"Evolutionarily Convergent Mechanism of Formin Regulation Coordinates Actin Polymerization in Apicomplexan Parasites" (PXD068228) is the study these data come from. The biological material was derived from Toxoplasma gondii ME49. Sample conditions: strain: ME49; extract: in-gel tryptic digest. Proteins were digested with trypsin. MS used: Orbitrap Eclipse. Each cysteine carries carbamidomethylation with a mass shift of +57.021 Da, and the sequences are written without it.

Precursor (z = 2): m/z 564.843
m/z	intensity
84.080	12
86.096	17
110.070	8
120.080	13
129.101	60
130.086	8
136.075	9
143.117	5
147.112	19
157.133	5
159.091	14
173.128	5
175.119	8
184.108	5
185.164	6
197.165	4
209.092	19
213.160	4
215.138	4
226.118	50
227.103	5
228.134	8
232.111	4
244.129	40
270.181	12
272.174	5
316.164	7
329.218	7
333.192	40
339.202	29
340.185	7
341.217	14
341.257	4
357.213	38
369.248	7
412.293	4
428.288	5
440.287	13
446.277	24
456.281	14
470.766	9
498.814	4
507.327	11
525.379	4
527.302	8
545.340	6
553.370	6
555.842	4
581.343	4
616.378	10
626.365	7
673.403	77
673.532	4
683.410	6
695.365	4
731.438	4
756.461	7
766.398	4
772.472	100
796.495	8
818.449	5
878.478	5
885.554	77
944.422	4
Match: DKLVGAVLWK
P(correct): 99%
Alternative assignments: none found
Mods: none | Formula: C54H89N13O13 | Share of listed intensity explained: 80% | Measured neutral mass: 1127.671 Da | Order not shown by the fragments: none
Fragment ions:
mz,ion
84.080,imm K-NH3
86.096,imm L/I
129.101,y_1-H2O
130.086,y_1-NH3
147.112,y_1
159.091,imm W
185.164,internal LV-CO
213.160,internal LV
226.118,b_2-H2O
227.103,b_2-NH3
228.134,internal VGA
244.129,b_2
270.181,internal LVG
316.164,y_2-NH3
329.218,a_3
333.192,y_2
339.202,b_3-H2O
340.185,b_3-NH3
341.217,internal LVGA
341.257,internal KLV
357.213,b_3
428.288,a_4
446.277,y_3
456.281,b_4
498.814,y_9-NH3 2+
507.327,y_9 2+
545.340,y_4
555.842,parent-H2O 2+
616.378,y_5
673.403,y_6
683.410,b_7
772.472,y_7
796.495,b_8
885.554,y_8